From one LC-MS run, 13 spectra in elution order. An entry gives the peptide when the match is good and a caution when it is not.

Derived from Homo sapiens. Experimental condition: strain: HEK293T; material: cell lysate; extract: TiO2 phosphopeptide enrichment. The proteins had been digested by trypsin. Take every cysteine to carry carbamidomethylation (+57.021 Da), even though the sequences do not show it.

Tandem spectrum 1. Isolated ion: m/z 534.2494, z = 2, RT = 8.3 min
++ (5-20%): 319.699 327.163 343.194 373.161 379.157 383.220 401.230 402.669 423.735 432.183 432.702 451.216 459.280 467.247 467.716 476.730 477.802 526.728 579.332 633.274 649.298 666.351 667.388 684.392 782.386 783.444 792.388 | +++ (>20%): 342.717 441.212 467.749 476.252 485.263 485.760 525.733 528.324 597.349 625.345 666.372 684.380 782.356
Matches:
* DAVSS(ph)PQKR [very high]
PTMs: phosphorylation on S5 | Formula: C40H71N14O18P | Taxon: Homo sapiens
Peak assignments:
432.702	y7-NH3++
441.212	y7++
476.730	y8++
485.263	precursor-H3PO4++
525.733	precursor-NH3++
528.324	y4
597.349	y5-H3PO4
684.380	y6-H3PO4
782.356	y6
783.444	y7-H3PO4

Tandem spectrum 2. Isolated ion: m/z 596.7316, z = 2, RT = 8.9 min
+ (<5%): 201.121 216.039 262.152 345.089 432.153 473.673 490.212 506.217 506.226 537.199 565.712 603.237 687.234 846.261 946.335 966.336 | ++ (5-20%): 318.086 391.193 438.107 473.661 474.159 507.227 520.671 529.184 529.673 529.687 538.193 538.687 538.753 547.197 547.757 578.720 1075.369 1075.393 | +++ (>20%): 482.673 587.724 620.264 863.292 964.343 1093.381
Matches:
* VETY(ph)NDESR [very high]
PTMs: phosphorylation on Y4 | Formula: C45H70N13O23P | Taxon: Homo sapiens
Peak assignments:
201.121	a2
262.152	y2
391.193	y3
432.153	y6++
473.673	y7-H2O++
474.159	y7-NH3++
482.673	y7++
506.217	y4
538.193	y8-H2O++
538.687	y8-NH3++
547.197	y8++
587.724	precursor-H2O++
603.237	y5-NH3
620.264	y5
687.234	b5
846.261	y6-NH3
863.292	y6
946.335	y7-H2O
964.343	y7
1075.369	y8-H2O
1093.381	y8

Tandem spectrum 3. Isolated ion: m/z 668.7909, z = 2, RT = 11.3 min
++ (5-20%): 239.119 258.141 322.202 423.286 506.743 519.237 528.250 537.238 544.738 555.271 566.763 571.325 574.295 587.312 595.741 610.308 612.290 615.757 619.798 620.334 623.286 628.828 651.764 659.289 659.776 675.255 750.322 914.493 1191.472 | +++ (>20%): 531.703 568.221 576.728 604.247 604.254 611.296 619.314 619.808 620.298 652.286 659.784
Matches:
* ALHT(ph)CSPTNQK [low]
* ALHTCS(ph)PTNQK [very low]
These differ only in where the modification sits.
Taxon: Homo sapiens
Peak assignments (best match):
258.141	y2-NH3
531.703	b9++
568.221	y9-NH3++
576.728	y9++
587.312	y5
595.741	b10++
619.798	precursor-H3PO4++
652.286	b6-H3PO4
659.784	precursor-H2O++

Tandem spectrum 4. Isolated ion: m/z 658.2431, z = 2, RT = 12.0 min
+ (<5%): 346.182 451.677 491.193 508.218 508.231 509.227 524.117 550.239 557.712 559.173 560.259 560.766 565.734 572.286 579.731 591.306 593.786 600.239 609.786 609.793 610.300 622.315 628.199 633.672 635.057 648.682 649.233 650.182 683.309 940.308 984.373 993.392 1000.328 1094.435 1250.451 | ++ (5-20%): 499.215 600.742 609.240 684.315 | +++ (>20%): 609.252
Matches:
* SDLY(ph)SS(ph)GRDR [low]
* SDLY(ph)S(ph)SGRDR [low]
These differ only in where the modification sits.
Taxon: Homo sapiens
Peak assignments (best match):
451.677	y7-H3PO4++
508.218	y8-H3PO4++
559.173	b4
565.734	y9-H3PO4++
572.286	y5-H3PO4
609.252	precursor-H3PO4++
628.199	b5-H2O
649.233	precursor-H2O++
1000.328	y7

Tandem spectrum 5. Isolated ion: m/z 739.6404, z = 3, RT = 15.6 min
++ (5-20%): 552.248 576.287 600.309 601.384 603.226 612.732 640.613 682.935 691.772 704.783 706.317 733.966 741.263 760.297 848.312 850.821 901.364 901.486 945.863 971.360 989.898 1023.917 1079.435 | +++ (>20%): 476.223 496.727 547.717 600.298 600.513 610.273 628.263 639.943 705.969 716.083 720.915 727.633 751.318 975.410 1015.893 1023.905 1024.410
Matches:
* AVASSTTSNEDES(ph)PGQTYHR [moderate]
Peak assignments:
576.287	y4
600.298	b7-H2O
682.935	y18+++
733.966	precursor-NH3+++
751.318	y13-H3PO4++
850.821	y14++
901.364	y15++
1023.905	y18++

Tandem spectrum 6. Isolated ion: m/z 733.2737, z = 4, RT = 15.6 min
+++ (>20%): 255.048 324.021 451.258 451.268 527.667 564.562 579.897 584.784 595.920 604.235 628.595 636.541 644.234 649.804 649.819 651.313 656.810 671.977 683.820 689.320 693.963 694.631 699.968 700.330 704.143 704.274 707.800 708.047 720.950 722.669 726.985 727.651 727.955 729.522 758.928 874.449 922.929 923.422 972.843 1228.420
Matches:
* DRDYSDHPSGGSYRDSY(ph)ESY(ph)GNSR [very low]
* DRDYSDHPSGGSY(ph)RDSYESY(ph)GNSR [very low]
* DRDYSDHPSGGSY(ph)RDSY(ph)ESYGNSR [very low]
These differ only in where the modification sits.
Peak assignments (best match):
972.843	y16++

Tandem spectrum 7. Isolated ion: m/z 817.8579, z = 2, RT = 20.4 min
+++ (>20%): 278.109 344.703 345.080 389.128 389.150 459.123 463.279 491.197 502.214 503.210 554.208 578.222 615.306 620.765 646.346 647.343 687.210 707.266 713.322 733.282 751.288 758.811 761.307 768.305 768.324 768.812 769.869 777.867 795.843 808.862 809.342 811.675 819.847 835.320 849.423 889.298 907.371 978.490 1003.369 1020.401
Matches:
* LSDGEINAQESTY(ph)K [high]
PTMs: phosphorylation on Y13 | Formula: C65H104N17O30P | Taxon: Homo sapiens
Peak assignments:
389.128	int SDGE
502.214	b5
578.222	y4
707.266	y5
761.307	y13++
809.342	precursor-NH3++
835.320	y6
1003.369	y8-NH3
1020.401	y8

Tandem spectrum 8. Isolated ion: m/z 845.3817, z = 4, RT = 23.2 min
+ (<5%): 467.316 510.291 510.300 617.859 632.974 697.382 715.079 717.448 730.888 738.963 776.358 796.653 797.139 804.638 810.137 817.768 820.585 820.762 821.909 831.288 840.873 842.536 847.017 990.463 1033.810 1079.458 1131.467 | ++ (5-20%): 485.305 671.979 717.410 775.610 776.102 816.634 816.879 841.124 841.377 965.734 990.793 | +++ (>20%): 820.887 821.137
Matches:
* S(ph)LENETLNKEEDCHS(ph)PTSKPPKPDQPLK [very low]
* SLENET(ph)LNKEEDCHS(ph)PTSKPPKPDQPLK [very low]
These differ only in where the modification sits.
Peak assignments (best match):
485.305	y4
510.300	y9++
617.859	y11++
632.974	y16+++
697.382	y6
820.887	precursor-H3PO4++++
821.137	precursor-H3PO4++++ M+1
840.873	precursor-H2O++++
841.124	precursor-NH3++++
841.377	precursor-NH3++++ M+1
990.463	y25+++
990.793	y25+++ M+1
1131.467	b19-H3PO4++

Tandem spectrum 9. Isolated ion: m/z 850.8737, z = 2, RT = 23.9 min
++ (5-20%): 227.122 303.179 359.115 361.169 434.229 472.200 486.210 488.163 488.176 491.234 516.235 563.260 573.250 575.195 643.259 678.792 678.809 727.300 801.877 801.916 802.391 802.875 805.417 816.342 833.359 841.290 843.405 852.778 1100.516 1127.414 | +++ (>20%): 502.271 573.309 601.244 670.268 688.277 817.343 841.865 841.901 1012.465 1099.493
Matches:
* LDDQESPVY(ph)AAQQR as its M+1 isotope [high]
PTMs: phosphorylation on Y9 | Formula: C68H107N20O29P
Peak assignments:
303.179	y2
472.200	b4
488.163	int DDQE
502.271	y4
573.250	a5
573.309	y5
601.244	b5
670.268	b6-H2O
678.809	y11++
688.277	b6
727.300	y12-H2O++
816.342	y6
817.343	y6 M+1
841.865	precursor-NH3++
1012.465	y8
1099.493	y9
1127.414	b9

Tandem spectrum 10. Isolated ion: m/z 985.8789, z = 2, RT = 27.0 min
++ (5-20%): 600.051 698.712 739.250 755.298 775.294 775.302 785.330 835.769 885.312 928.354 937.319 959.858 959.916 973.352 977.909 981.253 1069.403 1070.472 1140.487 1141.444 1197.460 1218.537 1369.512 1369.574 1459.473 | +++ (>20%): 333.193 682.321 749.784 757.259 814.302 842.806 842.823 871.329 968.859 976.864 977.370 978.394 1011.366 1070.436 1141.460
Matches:
* QTGGEEGDGASGY(ph)DAYWK [moderate]
* QTGGEEGDGAS(ph)GYDAYWK [very low]
These differ only in where the modification sits.
Taxon: Homo sapiens
Peak assignments (best match):
333.193	y2
682.321	y5
749.784	y13++
757.259	b8-NH3
814.302	y14++
842.806	y15++
871.329	y16++
976.864	precursor-H2O++
977.370	precursor-NH3++
1069.403	y8
1197.460	y10
1369.512	y12

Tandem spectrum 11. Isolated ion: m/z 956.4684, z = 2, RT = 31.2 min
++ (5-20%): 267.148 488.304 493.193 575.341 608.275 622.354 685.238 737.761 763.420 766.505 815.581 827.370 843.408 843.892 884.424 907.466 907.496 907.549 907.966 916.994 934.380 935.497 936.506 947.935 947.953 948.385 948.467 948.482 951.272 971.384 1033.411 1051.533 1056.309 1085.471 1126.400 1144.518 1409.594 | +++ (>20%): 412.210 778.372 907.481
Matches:
* VKEPS(ph)VQEATSTSDILK [low]
* VKEPSVQEAT(ph)STSDILK [low]
These differ only in where the modification sits.
Taxon: Homo sapiens
Peak assignments (best match):
488.304	y4
575.341	y5
622.354	b6-H3PO4
763.420	y7
778.372	y14++
907.481	precursor-H3PO4++
935.497	y9
947.953	precursor-NH3++
1051.533	b10-H3PO4

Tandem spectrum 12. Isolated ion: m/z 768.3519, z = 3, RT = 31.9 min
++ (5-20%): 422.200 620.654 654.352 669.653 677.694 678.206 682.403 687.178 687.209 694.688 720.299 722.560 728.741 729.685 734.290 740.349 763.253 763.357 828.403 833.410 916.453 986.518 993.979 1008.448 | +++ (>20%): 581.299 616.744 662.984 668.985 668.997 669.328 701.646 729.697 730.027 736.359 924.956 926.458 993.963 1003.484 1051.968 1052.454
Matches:
* SISS(ph)PSVSSETMDKPVDLSTR [low]
Peak assignments:
581.299	y10++
701.646	y19+++
720.299	b7-H2O
916.453	y17-NH3++
924.956	y17++
1008.448	y18++
1051.968	y19++

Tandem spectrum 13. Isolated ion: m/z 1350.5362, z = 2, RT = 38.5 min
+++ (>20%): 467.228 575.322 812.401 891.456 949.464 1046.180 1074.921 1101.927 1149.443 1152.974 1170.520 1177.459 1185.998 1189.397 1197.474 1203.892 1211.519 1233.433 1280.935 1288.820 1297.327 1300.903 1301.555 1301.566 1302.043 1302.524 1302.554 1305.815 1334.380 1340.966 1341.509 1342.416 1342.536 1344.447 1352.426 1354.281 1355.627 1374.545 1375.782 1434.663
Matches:
* S(ph)EDSLLRNSDEEES(ph)ASESELWK [low]
* S(ph)EDSLLRNSDEEESASES(ph)ELWK [very low]
These differ only in where the modification sits.
Peak assignments (best match):
575.322	y4
949.464	y8
1197.474	b10
1301.555	precursor-H3PO4++
1341.509	precursor-H2O++
1374.545	y11